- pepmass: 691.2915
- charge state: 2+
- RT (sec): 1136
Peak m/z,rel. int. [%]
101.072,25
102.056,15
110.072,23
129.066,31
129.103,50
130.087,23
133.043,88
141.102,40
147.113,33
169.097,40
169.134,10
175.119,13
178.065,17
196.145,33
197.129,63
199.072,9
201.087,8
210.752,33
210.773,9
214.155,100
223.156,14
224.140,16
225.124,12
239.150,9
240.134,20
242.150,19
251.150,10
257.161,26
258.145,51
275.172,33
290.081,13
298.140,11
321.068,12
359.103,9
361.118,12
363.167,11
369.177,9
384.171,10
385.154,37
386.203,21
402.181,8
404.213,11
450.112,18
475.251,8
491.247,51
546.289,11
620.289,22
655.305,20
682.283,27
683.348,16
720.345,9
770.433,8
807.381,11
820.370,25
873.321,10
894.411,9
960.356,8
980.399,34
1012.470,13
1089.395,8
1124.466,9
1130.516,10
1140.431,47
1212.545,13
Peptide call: QIC[Carbamidomethyl]C[Carbamidomethyl]EAESEQK
Conf.: near certain, 99%
Other candidates: none close
Modifications: carbamidomethylation on C3 and carbamidomethylation on C4
Mass error: +2.5 ppm
Intensity explained: 61%
Peak identities: a1 101.07, imm E 102.06, y1-H2O 129.10, y1-NH3 130.09, imm C(cam) 133.04, y1 147.11, internal-EA 201.09, a2 214.16, b2-H2O 224.14, b2-NH3 225.12, b2 242.15, y2-H2O 257.16, y2-NH3 258.15, y2 275.17, internal-C[Carbamidomethyl]E 290.08, internal-C[Carbamidomethyl]C[Carbamidomethyl] 321.07, internal-C[Carbamidomethyl]EA 361.12, b3-H2O 384.17, b3-NH3 385.15, y3-H2O 386.20, b3 402.18, y3 404.21, internal-C[Carbamidomethyl]C[Carbamidomethyl]E 450.11, y4 491.25, y5 620.29, parent-H2O++ 682.28, y7 820.37, b7-H2O 873.32, b8-H2O 960.36, y8 980.40, b9-H2O 1089.40, y9 1140.43

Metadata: Species: Macrostomum lignano. Sample details: strain: DV1; material: tail tissue; extract: deglycosylated. The protein sample was treated with trypsin for digestion. Recorded with HCD fragmentation (instrument: Q Exactive).